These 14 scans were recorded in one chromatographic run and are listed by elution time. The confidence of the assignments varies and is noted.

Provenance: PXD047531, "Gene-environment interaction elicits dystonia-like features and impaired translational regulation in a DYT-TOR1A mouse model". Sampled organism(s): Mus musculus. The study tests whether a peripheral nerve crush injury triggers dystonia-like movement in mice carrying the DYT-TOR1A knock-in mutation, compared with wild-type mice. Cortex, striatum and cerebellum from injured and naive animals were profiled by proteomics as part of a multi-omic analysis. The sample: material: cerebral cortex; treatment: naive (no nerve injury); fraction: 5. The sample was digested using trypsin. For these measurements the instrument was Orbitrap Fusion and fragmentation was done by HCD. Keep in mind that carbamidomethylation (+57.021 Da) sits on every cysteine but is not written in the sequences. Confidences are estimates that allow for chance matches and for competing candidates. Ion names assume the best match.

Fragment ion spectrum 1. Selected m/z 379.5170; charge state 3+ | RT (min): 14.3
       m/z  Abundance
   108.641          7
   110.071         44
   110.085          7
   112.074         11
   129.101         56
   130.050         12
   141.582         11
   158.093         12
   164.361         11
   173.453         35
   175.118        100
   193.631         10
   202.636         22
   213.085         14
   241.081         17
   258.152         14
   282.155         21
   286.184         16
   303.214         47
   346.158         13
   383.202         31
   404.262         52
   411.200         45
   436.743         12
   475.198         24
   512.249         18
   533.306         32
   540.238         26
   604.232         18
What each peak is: 175.118 -> y1 +R; 303.214 -> y2 +K; 404.262 -> y3 +T; 202.636 -> y3 2+; 533.306 -> y4 +E; 346.158 -> b2 +(+42.01)-RM(+15.99); 475.198 -> b3 +E; 604.232 -> b4 +E; 158.093 -> y1-NH3; 286.184 -> y2-NH3; 193.631 -> y3-H2O 2+; 258.152 -> y4-H2O 2+; 282.155 -> b2-CH4SO; 411.200 -> b3-CH4SO; 540.238 -> b4-CH4SO
Suggested sequence: (+42.01)-RM(+15.99)EEETKR (90%)
Calculated mass: 1135.5292 Da
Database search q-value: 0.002
Species: Mus musculus
Neutral mass: 1135.529 Da

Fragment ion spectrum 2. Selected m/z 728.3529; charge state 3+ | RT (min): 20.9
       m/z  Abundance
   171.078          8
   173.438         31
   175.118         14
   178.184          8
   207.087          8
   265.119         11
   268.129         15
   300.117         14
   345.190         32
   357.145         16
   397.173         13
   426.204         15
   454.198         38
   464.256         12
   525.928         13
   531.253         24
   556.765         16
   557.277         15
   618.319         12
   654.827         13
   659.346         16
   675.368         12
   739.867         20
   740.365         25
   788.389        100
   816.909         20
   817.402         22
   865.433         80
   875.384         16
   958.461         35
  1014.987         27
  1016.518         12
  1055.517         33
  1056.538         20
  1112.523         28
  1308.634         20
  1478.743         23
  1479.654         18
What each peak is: 175.118 -> y1 +R; 345.190 -> y3 +P(+15.99)G; 531.253 -> y5 +GE; 659.346 -> y6 +K; 788.389 -> y7 +E; 958.461 -> y9 +P(+15.99)G; 1055.517 -> y10 +P; 1112.523 -> y11 +G; 556.765 -> y11 2+; 1308.634 -> y13 +PV; 654.827 -> y13 2+; 1478.743 -> y15 +P(+15.99)G; 739.867 -> y15 2+; 816.909 -> y17 2+ +GP; 865.433 -> y18 2+ +P; 1014.987 -> y21 2+ +P(+15.99)GE; 268.129 -> b3 +GPP(+15.99); 454.198 -> b5 +GE; 875.384 -> b10; 171.078 -> int. P(+15.99)G; 300.117 -> int. P(+15.99)GE; 397.173 -> int. PP(+15.99)GE; 740.365 -> y15 2+ iso1
Suggested sequence: GPP(+15.99)GEPGPP(+15.99)GPVGPP(+15.99)GEKGEP(+15.99)GR (60%)
Neutral mass: 2182.037 Da

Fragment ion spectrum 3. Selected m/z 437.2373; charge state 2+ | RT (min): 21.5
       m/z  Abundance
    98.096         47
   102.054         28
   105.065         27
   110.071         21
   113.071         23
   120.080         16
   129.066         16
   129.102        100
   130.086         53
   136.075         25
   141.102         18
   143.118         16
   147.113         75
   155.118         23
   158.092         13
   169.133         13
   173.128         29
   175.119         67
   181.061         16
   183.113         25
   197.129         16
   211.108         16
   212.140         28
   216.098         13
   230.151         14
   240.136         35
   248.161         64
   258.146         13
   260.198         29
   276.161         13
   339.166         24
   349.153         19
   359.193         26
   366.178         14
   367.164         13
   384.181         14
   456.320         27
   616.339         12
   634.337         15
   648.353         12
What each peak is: 147.113 -> y1 +K; 248.161 -> y2 +T; 634.337 -> y6; 240.136 -> b2 +(+26.02)-VN; 384.181 -> b4 +GS; 129.102 -> y1-H2O; 130.086 -> y1-NH3; 230.151 -> y2-H2O; 359.193 -> y3-H2O; 616.339 -> y6-H2O; 366.178 -> b4-H2O; 367.164 -> b4-NH3; 98.096 -> a1; 212.140 -> a2; 258.146 -> int. GSL; 102.054 -> imm E
Suggested sequence: (+26.02)-VNGSLETK (90%)
Calculated mass: 872.4603 Da
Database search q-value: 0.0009
Species: Mus musculus
Neutral mass: 872.460 Da

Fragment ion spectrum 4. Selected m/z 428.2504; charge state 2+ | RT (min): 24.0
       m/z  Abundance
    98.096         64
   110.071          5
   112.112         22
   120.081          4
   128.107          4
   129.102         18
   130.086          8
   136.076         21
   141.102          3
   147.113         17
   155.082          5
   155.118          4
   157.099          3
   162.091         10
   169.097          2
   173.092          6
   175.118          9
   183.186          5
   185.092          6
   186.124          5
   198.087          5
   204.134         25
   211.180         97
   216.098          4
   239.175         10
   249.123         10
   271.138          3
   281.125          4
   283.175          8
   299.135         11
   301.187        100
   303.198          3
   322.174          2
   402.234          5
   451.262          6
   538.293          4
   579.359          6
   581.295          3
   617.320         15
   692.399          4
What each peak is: 147.113 -> y1 +K; 204.134 -> y2 +G; 301.187 -> y3 +P; 402.234 -> y4 +T; 617.320 -> y7 +GGT; 239.175 -> b2 +(+26.02)-LV; 129.102 -> y1-H2O; 130.086 -> y1-NH3; 186.124 -> y2-H2O; 283.175 -> y3-H2O; 112.112 -> a1; 211.180 -> a2; 155.082 -> int. PG; 157.099 -> int. VG; 198.087 -> int. GGT-H2O; 216.098 -> int. GGT
Suggested sequence: (+26.02)-LVGGTTPGK (90%)
Calculated mass: 854.4862 Da
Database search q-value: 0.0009
Species: Mus musculus
Neutral mass: 854.486 Da

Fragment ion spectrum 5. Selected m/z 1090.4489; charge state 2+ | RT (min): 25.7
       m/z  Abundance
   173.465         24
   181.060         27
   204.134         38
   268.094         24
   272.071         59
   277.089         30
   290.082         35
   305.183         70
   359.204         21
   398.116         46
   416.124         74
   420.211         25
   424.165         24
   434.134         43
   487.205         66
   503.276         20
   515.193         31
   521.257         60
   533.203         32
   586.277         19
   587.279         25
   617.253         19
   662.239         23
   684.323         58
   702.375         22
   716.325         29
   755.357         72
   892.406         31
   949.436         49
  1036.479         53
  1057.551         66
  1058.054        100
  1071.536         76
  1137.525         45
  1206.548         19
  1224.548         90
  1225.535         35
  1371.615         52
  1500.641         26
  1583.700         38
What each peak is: 204.134 -> y2 +GK; 305.183 -> y3 +T; 420.211 -> y4 +D; 521.257 -> y5 +T; 684.323 -> y6 +Y; 755.357 -> y7 +A; 892.406 -> y8 +H; 949.436 -> y9 +G; 1036.479 -> y10 +S; 1137.525 -> y11 +T; 1224.548 -> y12 +S; 1371.615 -> y13 +F; 1500.641 -> y14 +E; 290.082 -> b2 +(+42.01)-SC; 434.134 -> b4 +SG; 533.203 -> b5 +V; 1206.548 -> y12-H2O; 1583.700 -> y15-CH4SO; 272.071 -> b2-H2O; 416.124 -> b4-H2O; 515.193 -> b5-H2O; 662.239 -> b6-H2O
Suggested sequence: (+42.01)-SCSGVM(+15.99)EFSTSGHAYTDTGK (90%)
Calculated mass: 2178.8834 Da
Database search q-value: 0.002
Species: Mus musculus
Neutral mass: 2178.883 Da

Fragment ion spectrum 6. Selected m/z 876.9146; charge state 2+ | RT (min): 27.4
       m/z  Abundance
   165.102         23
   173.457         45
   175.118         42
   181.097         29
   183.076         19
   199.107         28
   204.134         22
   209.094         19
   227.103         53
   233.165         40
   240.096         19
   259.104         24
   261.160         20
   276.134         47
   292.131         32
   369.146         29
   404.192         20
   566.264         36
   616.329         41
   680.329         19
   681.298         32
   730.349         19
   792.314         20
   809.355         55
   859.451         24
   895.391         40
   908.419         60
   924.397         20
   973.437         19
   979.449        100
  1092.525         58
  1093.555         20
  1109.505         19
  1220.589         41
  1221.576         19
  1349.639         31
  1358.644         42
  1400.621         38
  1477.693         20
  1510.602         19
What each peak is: 175.118 -> y1 +R; 566.264 -> y4 +EM(+31.99)V; 681.298 -> y5 +D; 809.355 -> y6 +Q; 908.419 -> y7 +V; 979.449 -> y8 +A; 1092.525 -> y9 +L; 1220.589 -> y10 +Q; 1349.639 -> y11 +E; 1477.693 -> y12 +Q; 276.134 -> b2 +FQ; 404.192 -> b3 +Q; 792.314 -> y6-NH3; 730.349 -> y12-H2O 2+; 259.104 -> b2-NH3
Suggested sequence: FQQEQLAVQDEM(+31.99)VR (85%)
Calculated mass: 1751.8148 Da
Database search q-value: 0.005
Species: Mus musculus
Neutral mass: 1751.815 Da

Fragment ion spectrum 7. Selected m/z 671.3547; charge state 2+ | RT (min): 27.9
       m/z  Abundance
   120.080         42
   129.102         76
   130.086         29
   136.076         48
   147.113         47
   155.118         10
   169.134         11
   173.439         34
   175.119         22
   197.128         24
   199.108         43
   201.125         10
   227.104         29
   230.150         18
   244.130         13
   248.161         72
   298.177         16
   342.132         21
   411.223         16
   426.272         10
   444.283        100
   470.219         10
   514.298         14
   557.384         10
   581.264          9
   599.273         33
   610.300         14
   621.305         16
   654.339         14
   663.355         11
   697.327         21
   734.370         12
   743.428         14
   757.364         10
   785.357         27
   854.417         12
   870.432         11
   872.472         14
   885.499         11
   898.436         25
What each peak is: 147.113 -> y1 +K; 248.161 -> y2 +T; 444.283 -> y4 +PV; 872.472 -> y7 +EWI; 227.104 -> b2 +(+26.02)-AE; 342.132 -> b3 +D; 470.219 -> b4 +K; 599.273 -> b5 +E; 785.357 -> b6 +W; 898.436 -> b7 +I; 129.102 -> y1-H2O; 130.086 -> y1-NH3; 230.150 -> y2-H2O; 426.272 -> y4-H2O; 581.264 -> b5-H2O; 199.108 -> a2; 169.134 -> int. PV-CO; 197.128 -> int. PV; 201.125 -> int. VT; 244.130 -> int. DK; 298.177 -> int. PVT
Suggested sequence: (+26.02)-AEDKEWIPVTK (90%)
Calculated mass: 1340.6976 Da
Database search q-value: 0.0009
Species: Mus musculus
Neutral mass: 1340.695 Da

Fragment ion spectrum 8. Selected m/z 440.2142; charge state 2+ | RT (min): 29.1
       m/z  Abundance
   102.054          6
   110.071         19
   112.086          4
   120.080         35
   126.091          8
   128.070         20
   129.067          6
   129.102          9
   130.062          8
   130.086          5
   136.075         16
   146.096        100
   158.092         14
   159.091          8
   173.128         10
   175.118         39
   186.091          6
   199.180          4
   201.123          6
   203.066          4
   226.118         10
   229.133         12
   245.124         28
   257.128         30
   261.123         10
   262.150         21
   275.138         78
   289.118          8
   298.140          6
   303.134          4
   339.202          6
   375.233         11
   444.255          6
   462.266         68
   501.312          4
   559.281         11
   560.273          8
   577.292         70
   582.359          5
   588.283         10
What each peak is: 175.118 -> y1 +R; 262.150 -> y2 +S; 375.233 -> y3 +I; 462.266 -> y4 +S; 577.292 -> y5 +D; 303.134 -> b2 +(+26.02)-EF; 158.092 -> y1-NH3; 245.124 -> y2-NH3; 444.255 -> y4-H2O; 559.281 -> y5-H2O; 128.070 -> a1; 275.138 -> a2; 173.128 -> int. SI-CO; 201.123 -> int. SI; 203.066 -> int. DS; 102.054 -> imm E; 112.086 -> imm R-NH3; 120.080 -> imm F
Suggested sequence: (+26.02)-EFDSISR (85%)
Calculated mass: 878.4134 Da
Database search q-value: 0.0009
Species: Mus musculus
Neutral mass: 878.414 Da

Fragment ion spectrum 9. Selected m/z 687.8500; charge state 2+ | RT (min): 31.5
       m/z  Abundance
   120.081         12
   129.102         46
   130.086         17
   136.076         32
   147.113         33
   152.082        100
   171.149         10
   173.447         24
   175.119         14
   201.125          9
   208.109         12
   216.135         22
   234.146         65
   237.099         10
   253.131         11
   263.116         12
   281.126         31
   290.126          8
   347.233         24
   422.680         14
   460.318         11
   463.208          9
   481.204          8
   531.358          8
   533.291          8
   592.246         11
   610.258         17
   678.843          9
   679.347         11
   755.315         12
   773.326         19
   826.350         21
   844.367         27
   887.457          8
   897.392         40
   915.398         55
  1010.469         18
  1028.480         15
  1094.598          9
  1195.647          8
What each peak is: 147.113 -> y1 +K; 234.146 -> y2 +S; 347.233 -> y3 +L; 460.318 -> y4 +L; 531.358 -> y5 +A; 1094.598 -> y10; 1195.647 -> y11 +T; 281.126 -> b2 +(+42.01)-HT; 481.204 -> b4 +AE; 610.258 -> b5 +E; 773.326 -> b6 +Y; 844.367 -> b7 +A; 422.680 -> b7 2+; 915.398 -> b8 +A; 1028.480 -> b9 +L; 129.102 -> y1-H2O; 130.086 -> y1-NH3; 216.135 -> y2-H2O; 263.116 -> b2-H2O; 463.208 -> b4-H2O; 592.246 -> b5-H2O; 755.315 -> b6-H2O; 826.350 -> b7-H2O; 897.392 -> b8-H2O; 1010.469 -> b9-H2O; 152.082 -> a1; 253.131 -> a2; 678.843 -> p-H2O 2+; 679.347 -> p-NH3 2+; 201.125 -> int. LS; 136.076 -> imm Y
Suggested sequence: (+42.01)-HTAEEYAALLSK (85%)
Calculated mass: 1373.6827 Da
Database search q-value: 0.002
Species: Mus musculus
Neutral mass: 1373.685 Da

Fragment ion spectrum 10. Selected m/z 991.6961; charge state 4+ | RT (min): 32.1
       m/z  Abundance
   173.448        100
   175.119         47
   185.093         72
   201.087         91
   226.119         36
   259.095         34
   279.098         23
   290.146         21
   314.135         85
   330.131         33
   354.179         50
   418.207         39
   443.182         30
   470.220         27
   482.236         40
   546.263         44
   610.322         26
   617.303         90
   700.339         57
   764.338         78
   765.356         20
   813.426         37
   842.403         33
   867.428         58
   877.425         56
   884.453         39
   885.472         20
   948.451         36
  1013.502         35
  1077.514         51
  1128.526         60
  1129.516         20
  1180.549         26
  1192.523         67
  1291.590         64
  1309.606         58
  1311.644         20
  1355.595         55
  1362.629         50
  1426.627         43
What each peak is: 175.119 -> y1 +R; 290.146 -> y2 +D; 418.207 -> y3 +Q; 546.263 -> y4 +Q; 617.303 -> y5 +A; 764.338 -> y6 +M(+15.99); 877.425 -> y7 +I; 948.451 -> y8 +A; 1077.514 -> y9 +E; 1192.523 -> y10 +D; 1355.595 -> y11 +Y; 1426.627 -> y12 +A; 185.093 -> b2 +(+42.01)-AA; 314.135 -> b3 +E; 443.182 -> b4 +E; 1180.549 -> b10; 1309.606 -> b11 +E; 700.339 -> y6-CH4SO; 813.426 -> y7-CH4SO; 1013.502 -> y9-CH4SO; 1128.526 -> y10-CH4SO; 1362.629 -> y12-CH4SO; 1291.590 -> b11-H2O; 201.087 -> int. AE; 226.119 -> int. PQ; 259.095 -> int. EE; 279.098 -> int. YD; 330.131 -> int. AEE; 354.179 -> int. PQQ; 482.236 -> int. PQQQ
Suggested sequence: (+42.01)-AAEEPQQQKQEPLGSDSEGVNCLAYDEAIM(+15.99)AQQDR (80%)
Neutral mass: 3962.755 Da

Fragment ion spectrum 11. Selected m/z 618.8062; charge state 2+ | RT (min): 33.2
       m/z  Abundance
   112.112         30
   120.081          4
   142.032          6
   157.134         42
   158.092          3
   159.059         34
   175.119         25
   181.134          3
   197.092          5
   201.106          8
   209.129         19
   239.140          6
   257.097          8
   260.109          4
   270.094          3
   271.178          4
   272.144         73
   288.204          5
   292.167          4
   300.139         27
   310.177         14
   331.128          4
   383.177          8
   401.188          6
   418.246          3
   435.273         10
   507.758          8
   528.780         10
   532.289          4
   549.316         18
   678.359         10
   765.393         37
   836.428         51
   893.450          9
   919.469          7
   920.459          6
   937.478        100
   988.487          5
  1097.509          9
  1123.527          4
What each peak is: 175.119 -> y1 +R; 288.204 -> y2 +L; 435.273 -> y3 +F; 549.316 -> y4 +N; 678.359 -> y5 +E; 765.393 -> y6 +S; 836.428 -> y7 +A; 937.478 -> y8 +T; 1097.509 -> y9 +C; 300.139 -> b2 +(+26.02)-IC; 401.188 -> b3 +T; 158.092 -> y1-NH3; 271.178 -> y2-NH3; 418.246 -> y3-NH3; 532.289 -> y4-NH3; 919.469 -> y8-H2O; 920.459 -> y8-NH3; 383.177 -> b3-H2O; 112.112 -> a1; 272.144 -> a2; 331.128 -> int. SEN; 120.081 -> imm F
Suggested sequence: (+26.02)-ICTASENFLR (85%)
Calculated mass: 1235.5969 Da
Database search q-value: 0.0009
Species: Mus musculus
Neutral mass: 1235.598 Da

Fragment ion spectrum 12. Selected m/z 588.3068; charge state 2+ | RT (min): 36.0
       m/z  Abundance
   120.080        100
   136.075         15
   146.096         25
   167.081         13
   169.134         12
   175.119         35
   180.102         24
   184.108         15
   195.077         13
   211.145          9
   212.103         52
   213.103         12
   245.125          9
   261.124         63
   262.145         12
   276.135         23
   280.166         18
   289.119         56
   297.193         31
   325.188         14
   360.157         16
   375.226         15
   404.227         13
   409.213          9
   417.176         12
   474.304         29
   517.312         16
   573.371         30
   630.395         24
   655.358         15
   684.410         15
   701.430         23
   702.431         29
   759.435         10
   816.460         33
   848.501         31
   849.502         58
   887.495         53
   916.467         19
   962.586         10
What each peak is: 175.119 -> y1 +R; 404.227 -> y3 +TQ; 517.312 -> y4 +I; 630.395 -> y5 +L; 759.435 -> y6 +E; 816.460 -> y7 +G; 887.495 -> y8 +A; 289.119 -> b2 +(+26.02)-FD; 360.157 -> b3 +A; 417.176 -> b4 +G; 146.096 -> a1; 261.124 -> a2; 120.080 -> imm F
Suggested sequence: (+26.02)-FDAGELITQR (85%)
Calculated mass: 1174.5982 Da
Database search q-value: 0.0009
Neutral mass: 1174.599 Da

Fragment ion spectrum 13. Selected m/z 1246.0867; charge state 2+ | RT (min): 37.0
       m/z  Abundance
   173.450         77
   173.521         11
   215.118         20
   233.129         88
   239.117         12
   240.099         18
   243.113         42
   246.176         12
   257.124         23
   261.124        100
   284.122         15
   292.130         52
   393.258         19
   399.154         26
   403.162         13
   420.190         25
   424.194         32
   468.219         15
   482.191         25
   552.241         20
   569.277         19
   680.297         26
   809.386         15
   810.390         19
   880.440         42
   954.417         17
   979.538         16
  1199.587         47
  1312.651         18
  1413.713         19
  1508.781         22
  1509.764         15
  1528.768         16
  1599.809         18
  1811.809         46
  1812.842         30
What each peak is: 880.440 -> y8; 1199.587 -> y11 +GYV; 1413.713 -> y13 +TI; 1528.768 -> y14 +D; 1599.809 -> y15 +A; 261.124 -> b2 +(+42.01)-AF; 424.194 -> b3 +Y; 552.241 -> b4 +Q; 680.297 -> b5 +Q; 243.113 -> b2-H2O; 233.129 -> a2; 257.124 -> int. QQ; 284.122 -> int. PDA; 292.130 -> int. YQ; 399.154 -> int. PDAD; 420.190 -> int. YQQ
Suggested sequence: (+42.01)-AFYQQPDADTIGYVASEEAFVK (35%)
Neutral mass: 2490.159 Da

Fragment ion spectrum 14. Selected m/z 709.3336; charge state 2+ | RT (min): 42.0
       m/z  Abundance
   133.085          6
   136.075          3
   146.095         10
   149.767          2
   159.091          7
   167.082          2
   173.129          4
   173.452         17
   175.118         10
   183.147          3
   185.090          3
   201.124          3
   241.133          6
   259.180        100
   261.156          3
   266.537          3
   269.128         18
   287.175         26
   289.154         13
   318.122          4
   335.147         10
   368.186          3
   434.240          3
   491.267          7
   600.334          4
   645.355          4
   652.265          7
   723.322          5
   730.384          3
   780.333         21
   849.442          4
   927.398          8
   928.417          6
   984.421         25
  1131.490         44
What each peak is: 175.118 -> y1 +R; 335.147 -> y2 +C; 652.265 -> y5 +STE; 723.322 -> y6 +A; 780.333 -> y7 +G; 927.398 -> y8 +F; 984.421 -> y9 +G; 1131.490 -> y10 +F; 287.175 -> b2 +(+26.02)-FL; 434.240 -> b3 +F; 491.267 -> b4 +G; 318.122 -> y2-NH3; 146.095 -> a1; 259.180 -> a2
Suggested sequence: (+26.02)-FLFGFGASTECR (80%)
Neutral mass: 1416.653 Da